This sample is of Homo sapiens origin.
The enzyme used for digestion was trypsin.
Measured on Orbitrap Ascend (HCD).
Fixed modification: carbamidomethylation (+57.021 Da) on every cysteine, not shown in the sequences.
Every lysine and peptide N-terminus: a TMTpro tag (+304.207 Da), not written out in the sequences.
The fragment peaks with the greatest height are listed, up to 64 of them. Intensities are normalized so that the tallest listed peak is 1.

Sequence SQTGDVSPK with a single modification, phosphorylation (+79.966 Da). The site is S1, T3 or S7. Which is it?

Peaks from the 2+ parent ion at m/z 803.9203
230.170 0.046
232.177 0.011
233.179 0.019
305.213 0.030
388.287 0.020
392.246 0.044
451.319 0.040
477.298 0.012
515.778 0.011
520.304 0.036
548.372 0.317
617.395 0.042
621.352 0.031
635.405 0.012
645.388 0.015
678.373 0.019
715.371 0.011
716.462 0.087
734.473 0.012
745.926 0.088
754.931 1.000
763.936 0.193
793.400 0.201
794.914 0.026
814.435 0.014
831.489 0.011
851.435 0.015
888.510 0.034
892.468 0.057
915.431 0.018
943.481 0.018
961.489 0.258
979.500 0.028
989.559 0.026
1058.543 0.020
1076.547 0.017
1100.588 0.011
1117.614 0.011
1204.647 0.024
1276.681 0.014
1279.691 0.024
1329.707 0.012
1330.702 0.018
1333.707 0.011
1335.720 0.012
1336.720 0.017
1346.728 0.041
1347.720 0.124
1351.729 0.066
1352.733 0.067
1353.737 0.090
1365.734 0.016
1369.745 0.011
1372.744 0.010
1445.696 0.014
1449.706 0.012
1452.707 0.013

Site: S7. Peptide: SQTGDVS(ph)PK. Supporting ion data: b3+ at 621.352, b5+ at 793.400 and b6+ at 892.468. Fit: S7, not T3. A fit to b1+ at 392.246, b5+ at 793.400 and b6+ at 892.468 is obtained with S7 and not with S1.

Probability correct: 99%
Peak assignments: 305.213 -> tag ion, 392.246 -> b1+, 451.319 -> y1+, 520.304 -> b2+, 548.372 -> y2+, 617.395 -> y3-H3PO4+, 621.352 -> b3+, 678.373 -> b4+, 715.371 -> y3+, 716.462 -> y4-H3PO4+, 754.931 -> prec-H3PO4++, 793.400 -> b5+, 794.914 -> prec-H2O++, 814.435 -> y4+, 831.489 -> y5-H3PO4+, 888.510 -> y6-H3PO4+, 892.468 -> b6+, 961.489 -> b7-H3PO4+, 989.559 -> y7-H3PO4+, 1058.543 -> b8-H3PO4+, 1117.614 -> y8-H3PO4+